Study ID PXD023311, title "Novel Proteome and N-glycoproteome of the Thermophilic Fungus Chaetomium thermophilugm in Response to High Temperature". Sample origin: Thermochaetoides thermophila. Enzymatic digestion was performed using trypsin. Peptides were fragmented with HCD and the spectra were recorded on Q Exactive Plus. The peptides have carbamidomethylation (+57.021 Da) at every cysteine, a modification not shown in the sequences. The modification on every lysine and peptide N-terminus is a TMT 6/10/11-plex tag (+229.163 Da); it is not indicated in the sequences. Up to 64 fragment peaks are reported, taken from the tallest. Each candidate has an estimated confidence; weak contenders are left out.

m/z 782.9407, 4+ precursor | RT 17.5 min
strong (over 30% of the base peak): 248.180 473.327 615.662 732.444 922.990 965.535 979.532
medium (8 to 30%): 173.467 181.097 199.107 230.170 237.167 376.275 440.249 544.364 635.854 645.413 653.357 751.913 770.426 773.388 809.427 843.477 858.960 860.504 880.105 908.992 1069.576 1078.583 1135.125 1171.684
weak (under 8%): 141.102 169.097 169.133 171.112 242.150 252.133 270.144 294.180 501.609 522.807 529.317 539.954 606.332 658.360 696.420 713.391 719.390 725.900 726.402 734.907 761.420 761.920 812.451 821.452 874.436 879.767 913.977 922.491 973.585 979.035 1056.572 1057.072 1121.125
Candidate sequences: {"KEETRPSTN(deam)DVQIPTIQSTAPK": 0.90}
Modifications: deamidation on N9
Theoretical neutral mass: 3127.7333 Da
Bond coverage: 12 of 21
Protein's organism: Chaetomium thermophilum
Observed mass: 3127.734 Da
Residues whose order the peaks leave open: K1-N9, P14-T15
Fragment annotation: 141.102 internal AP-28 | 169.097 internal AP | 171.112 internal PT-28 | 181.097 internal PT-18 | 199.107 internal PT | 230.170 cleaved tag | 237.167 y2^2 | 242.150 internal QI | 252.133 internal TAP-18 | 270.144 internal TAP | 376.275 y1 | 440.249 internal QIPT | 473.327 y2 | 501.609 b9^3 | 539.954 b10^3 | 544.364 y3 | 615.662 b12^3 | 645.413 y4 | 653.357 b13^3 | 719.390 b15^3 | 732.444 y5 | 751.913 b9^2 | 809.427 b10^2 | 843.477 y6-17 | 858.960 b11^2 | 860.504 y6 | 913.977 b12-18^2 | 922.990 b12^2 | 973.585 y7 | 979.532 b13^2 | 1069.576 b15-18^2 | 1078.583 b15^2 | 1135.125 b16^2 | 1171.684 y9